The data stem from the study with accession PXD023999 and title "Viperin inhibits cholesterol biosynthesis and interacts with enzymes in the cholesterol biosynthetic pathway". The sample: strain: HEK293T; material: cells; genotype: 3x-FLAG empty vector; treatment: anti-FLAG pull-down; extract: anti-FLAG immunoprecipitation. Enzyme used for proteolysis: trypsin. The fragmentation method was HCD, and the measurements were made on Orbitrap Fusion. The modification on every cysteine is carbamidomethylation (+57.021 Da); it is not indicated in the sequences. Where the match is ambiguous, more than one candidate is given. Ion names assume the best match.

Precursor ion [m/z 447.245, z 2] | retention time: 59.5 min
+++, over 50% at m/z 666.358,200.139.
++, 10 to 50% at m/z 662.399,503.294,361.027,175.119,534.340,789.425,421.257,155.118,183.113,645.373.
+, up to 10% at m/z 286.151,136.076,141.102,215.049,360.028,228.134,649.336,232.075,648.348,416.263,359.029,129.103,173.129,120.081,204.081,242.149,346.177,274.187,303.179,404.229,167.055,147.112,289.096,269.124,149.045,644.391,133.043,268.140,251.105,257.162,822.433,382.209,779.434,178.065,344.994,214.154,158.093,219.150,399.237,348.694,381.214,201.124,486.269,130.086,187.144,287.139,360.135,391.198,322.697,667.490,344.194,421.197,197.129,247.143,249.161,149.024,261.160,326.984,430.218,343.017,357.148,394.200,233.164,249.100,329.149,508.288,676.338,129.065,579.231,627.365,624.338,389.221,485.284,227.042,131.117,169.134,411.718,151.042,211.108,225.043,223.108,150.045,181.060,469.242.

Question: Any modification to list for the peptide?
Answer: Modifications to report: none.

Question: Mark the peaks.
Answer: y1 +R at 175.119; y2 +Q at 303.179; y3 +L at 416.263; y4 +S at 503.294; y5 +Y at 666.358; b2 +NI at 228.134; b3 +Y at 391.198; y1-NH3 at 158.093; y2-NH3 at 286.151; y3-NH3 at 399.237; y4-H2O at 485.284; y4-NH3 at 486.269; y5-H2O at 648.348; y5-NH3 at 649.336; b2-NH3 at 211.108; a2 at 200.139; internal SL-CO at 173.129; internal SL-H2O at 183.113; internal SL at 201.124; internal LQ-CO at 214.154; internal YS-CO at 223.108; internal LQ at 242.149; internal YS at 251.105; imm Y at 136.076

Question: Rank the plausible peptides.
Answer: NIYSLQR, 0.99
Likely also present: ACQIFVR [z=2] - b2 at 232.075; y2 at 274.187; b3 at 360.135; y3 at 421.257; y4 at 534.340; y5 at 662.399; y6 at 822.433